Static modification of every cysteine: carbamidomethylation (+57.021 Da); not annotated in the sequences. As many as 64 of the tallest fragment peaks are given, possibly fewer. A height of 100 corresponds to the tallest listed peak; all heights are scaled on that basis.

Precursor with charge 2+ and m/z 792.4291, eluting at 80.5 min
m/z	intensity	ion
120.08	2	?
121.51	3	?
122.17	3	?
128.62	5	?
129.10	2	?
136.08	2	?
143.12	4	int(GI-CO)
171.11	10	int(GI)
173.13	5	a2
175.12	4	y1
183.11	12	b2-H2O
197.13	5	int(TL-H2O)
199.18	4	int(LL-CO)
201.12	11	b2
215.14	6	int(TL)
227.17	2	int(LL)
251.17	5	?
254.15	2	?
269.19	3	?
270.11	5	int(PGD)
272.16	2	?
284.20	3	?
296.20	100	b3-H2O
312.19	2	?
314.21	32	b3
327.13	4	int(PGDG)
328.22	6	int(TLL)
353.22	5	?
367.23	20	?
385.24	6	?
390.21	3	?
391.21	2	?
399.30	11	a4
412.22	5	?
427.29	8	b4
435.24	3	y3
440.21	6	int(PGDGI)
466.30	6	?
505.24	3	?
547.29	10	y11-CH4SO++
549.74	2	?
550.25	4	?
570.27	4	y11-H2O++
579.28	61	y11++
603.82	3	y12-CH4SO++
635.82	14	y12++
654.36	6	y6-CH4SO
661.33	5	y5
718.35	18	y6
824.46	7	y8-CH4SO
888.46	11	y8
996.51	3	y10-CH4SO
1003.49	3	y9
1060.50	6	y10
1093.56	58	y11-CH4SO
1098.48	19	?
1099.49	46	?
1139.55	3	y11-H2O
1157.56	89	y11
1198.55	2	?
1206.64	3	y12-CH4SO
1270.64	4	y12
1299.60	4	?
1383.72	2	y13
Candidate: VTLLPGDGIGPEIM(ox)R (99%)
Formula: C69H118N18O22S
Share of listed intensity explained: 77%
Bonds covered: 10 of 14
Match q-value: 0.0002
Measured neutral mass: 1582.844 Da
Order taken from the database: V1-T2, G8-I9, P11-E12, I13-M14

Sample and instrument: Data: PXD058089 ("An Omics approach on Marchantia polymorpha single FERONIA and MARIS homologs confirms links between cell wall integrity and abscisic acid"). Species sampled: Marchantia polymorpha. Experimental condition: run type: fraction series; material: thallus with rhizoids; pooled conditions: Tak-1, Tak-2, Mpfer-1, Mpmri-1; extract: strong cation exchange fractionation; fraction: SCX fraction 5. Proteolysis was carried out with trypsin. Instrument = Q Exactive Plus; fragmentation = HCD.